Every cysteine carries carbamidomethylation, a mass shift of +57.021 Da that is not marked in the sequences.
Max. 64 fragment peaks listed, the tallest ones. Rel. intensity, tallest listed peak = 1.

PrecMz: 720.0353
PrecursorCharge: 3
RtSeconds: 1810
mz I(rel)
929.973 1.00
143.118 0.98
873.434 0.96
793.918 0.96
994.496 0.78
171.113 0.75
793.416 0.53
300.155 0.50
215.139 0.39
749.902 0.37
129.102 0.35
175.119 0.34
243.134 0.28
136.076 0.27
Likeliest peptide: GIELCSGALRDELEALQQR
How sure: probable
Not ruled out: none
Modifications: only the fixed ones; Chemical formula: C89H152N28O32S; Precursor error: -0.3 ppm; Bonds covered: 6 of 18; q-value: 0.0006; Stretches of unproven order: G1-I2, G7-Q18
Assigned peaks:
  143.12 a(2)
  171.11 b(2)
  175.12 y(1)
  215.14 internal IE-CO
  243.13 internal IE
  300.16 b(3)
  749.90 y(13)^2+
  793.42 y(14)^2+
  793.92 y(14)^2+ M+1
  873.43 y(15)^2+
  929.97 y(16)^2+
  994.50 y(17)^2+

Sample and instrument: The sample: material: biological traces on historical clothing; extract: SDS-PAGE single band, trypsin digest. Digestion of the proteins employed trypsin. Recorded on Orbitrap Astral.